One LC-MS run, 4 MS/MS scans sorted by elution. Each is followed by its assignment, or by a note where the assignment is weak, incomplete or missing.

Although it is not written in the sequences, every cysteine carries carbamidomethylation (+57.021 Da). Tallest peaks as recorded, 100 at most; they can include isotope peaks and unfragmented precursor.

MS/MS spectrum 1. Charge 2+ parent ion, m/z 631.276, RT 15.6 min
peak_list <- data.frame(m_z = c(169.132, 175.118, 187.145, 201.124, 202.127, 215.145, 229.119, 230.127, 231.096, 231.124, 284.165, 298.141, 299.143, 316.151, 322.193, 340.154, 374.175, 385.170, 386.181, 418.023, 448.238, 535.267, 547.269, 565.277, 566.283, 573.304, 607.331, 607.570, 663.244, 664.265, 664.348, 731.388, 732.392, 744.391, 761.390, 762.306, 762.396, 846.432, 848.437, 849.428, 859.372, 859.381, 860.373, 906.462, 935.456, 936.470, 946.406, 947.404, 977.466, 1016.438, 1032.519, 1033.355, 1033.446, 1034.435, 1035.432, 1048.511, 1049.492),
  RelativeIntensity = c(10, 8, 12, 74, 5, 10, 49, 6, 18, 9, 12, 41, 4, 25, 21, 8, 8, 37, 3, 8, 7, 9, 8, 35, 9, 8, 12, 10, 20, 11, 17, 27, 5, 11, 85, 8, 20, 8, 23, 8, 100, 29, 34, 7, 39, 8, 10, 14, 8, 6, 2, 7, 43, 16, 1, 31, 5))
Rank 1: DLSSPVSSS(+79.97)FR
Chance of being right: 0.50
Lower-ranked matches: DLSSPVS(+79.97)SSFR, probability 0.25; DLSSPVSS(+79.97)SFR, probability 0.20
Peak annotations for the leading candidate: y1 at 175.118, a2 at 201.124, a2 isotope at 202.127, b2 at 229.119, b3-H2O at 298.141, b3-H2O isotope at 299.143, b3 at 316.151, y2 at 322.193, b4-H2O at 385.170, y5-H3PO4 at 565.277, y5-H3PO4 isotope at 566.283, y5 at 663.244, y6-H3PO4 at 664.348, y7-H3PO4 at 761.390, y6 at 762.306, y7-H3PO4 isotope at 762.396, y8-H3PO4 at 848.437, y7 at 859.372, y7 isotope at 860.373, y9-H3PO4 at 935.456, y8 at 946.406, y9 at 1033.446

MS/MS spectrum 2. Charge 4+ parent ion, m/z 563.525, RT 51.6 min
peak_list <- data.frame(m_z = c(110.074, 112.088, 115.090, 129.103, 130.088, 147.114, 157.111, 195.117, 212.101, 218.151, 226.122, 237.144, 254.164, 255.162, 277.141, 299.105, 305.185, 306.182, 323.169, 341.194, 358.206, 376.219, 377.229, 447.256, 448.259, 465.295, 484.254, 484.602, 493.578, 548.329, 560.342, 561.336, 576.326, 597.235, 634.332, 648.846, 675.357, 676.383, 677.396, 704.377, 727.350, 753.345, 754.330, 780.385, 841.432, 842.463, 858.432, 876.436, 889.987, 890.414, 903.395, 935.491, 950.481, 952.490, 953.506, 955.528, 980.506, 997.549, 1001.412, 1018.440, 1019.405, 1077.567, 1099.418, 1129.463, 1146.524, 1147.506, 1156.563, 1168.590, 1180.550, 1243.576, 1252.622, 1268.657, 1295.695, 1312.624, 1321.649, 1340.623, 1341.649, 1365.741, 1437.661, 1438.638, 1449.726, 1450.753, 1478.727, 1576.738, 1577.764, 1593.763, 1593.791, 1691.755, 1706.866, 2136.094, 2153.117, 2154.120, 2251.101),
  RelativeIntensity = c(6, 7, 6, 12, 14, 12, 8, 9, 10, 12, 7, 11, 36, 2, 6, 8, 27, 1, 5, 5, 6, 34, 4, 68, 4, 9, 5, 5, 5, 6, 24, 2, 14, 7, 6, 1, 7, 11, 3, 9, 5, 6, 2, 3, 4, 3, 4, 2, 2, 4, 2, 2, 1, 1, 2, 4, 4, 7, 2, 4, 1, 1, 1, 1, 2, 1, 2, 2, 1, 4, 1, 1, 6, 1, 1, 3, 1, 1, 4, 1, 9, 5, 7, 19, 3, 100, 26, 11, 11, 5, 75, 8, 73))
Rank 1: RPPPQQHRPSGGGS(+79.97)GDLAASAK
Chance of being right: 0.60
Lower-ranked matches: RPPPQQHRPS(+79.97)GGGSGDLAASAK, probability 0.35
Peak annotations for the leading candidate: imm H at 110.074, imm R-NH3 at 112.088, y1-H2O at 129.103, y1-NH3 at 130.088, y1 at 147.114, y2 at 218.151, internal-PQ at 226.122, b2 at 254.164, y3 at 305.185, internal-RPS at 341.194, y4-H2O at 358.206, y4 at 376.219, y5 at 447.256, y5 isotope at 448.259, a5 at 548.329, y6 at 560.342, b5 at 576.326, y7 at 675.357, b6 at 704.377, b7 at 841.432, y10-H3PO4 at 858.432, y20-H3PO4^2+ at 950.481, b8-NH3 at 980.506, b8 at 997.549, b9-NH3 at 1077.567, y14-H3PO4 at 1156.563, b12 at 1295.695, y16-H3PO4 at 1449.726, b15-H3PO4 at 1478.727, b15 at 1576.738, y17-H3PO4 at 1577.764, b16-H3PO4 at 1593.763, b16 at 1691.755, b17-H3PO4 at 1706.866

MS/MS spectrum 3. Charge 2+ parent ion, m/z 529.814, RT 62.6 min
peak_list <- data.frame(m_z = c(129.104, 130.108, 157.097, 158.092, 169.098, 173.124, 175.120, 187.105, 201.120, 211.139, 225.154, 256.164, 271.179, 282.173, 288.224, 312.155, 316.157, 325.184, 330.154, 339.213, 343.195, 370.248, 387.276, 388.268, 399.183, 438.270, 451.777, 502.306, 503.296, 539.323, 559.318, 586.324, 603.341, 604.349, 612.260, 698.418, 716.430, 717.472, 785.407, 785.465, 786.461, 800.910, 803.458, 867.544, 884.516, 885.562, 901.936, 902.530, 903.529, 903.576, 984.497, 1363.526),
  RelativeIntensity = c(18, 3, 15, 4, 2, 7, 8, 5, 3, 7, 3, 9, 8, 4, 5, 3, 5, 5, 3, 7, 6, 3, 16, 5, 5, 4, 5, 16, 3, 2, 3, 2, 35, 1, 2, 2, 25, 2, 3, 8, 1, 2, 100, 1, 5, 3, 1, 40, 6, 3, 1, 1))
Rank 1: GVVSLTDVLR
Chance of being right: 0.99
Calculated monoisotopic mass: 1057.6132 Da
Peak annotations: a2 at 129.104, a2 isotope at 130.108, b2 at 157.097, y1-NH3 at 158.092, y1 at 175.120, b3 at 256.164, y2-NH3 at 271.179, b4-H2O at 325.184, b4 at 343.195, y3-NH3 at 370.248, y3 at 387.276, b5-H2O at 438.270, y8^2+ at 451.777, y4 at 502.306, b6-H2O at 539.323, y5-NH3 at 586.324, y5 at 603.341, y5 isotope at 604.349, y6-H2O at 698.418, y6 at 716.430, y7-H2O at 785.465, y7-H2O isotope at 786.461, y7 at 803.458, b9 at 884.516, y8 at 902.530, y8 isotope at 903.529

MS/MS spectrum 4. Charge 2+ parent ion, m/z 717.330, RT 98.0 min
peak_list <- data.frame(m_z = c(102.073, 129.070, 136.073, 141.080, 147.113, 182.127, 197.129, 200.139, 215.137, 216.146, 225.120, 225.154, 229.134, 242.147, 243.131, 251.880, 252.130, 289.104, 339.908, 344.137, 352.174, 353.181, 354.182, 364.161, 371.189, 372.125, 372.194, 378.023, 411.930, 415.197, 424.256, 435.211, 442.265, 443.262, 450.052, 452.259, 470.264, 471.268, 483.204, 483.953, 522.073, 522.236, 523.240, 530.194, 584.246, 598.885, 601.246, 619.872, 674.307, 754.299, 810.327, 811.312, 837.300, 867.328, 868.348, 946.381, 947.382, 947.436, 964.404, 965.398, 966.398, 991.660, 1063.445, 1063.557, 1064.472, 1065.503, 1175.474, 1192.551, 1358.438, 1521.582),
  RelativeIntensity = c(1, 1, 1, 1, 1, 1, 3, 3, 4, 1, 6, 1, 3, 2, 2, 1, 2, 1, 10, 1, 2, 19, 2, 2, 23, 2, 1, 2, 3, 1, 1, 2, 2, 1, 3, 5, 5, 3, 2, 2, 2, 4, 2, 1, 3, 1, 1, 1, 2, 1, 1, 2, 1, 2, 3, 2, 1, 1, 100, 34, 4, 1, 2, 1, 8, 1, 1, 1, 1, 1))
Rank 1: ELQVPGGCASACGK
Chance of being right: 0.99
Calculated monoisotopic mass: 1432.6439 Da
Peak annotations: y1 at 147.113, internal-VP at 197.129, a2 at 215.137, b2-H2O at 225.120, internal-LQ at 242.147, b2 at 243.131, b3-H2O at 353.181, b3-H2O isotope at 354.182, y3 at 364.161, b3 at 371.189, b3 isotope at 372.194, a4 at 442.265, b4-H2O at 452.259, b4 at 470.264, b4 isotope at 471.268, y5 at 522.236, y5 isotope at 523.240, internal-PGGCAS at 530.194, y8 at 810.327, y9 at 867.328, y10-H2O at 946.381, y10-H2O isotope at 947.382, y10 at 964.404, y11 at 1063.445

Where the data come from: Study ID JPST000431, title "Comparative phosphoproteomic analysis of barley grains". The study asks how abscisic acid signalling through protein phosphorylation changes during after-ripening, when barley seed dormancy is lost. Phosphoproteomes of embryos from barley grains were compared. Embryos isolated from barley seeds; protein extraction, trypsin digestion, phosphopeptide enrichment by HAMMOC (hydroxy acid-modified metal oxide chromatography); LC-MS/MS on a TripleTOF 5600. Sample details: organism: Hordeum vulgare; material: seed embryo; extract: phosphopeptide enrichment (HAMMOC). Proteolysis: trypsin. Mass spectrometer used: TripleTOF 5600.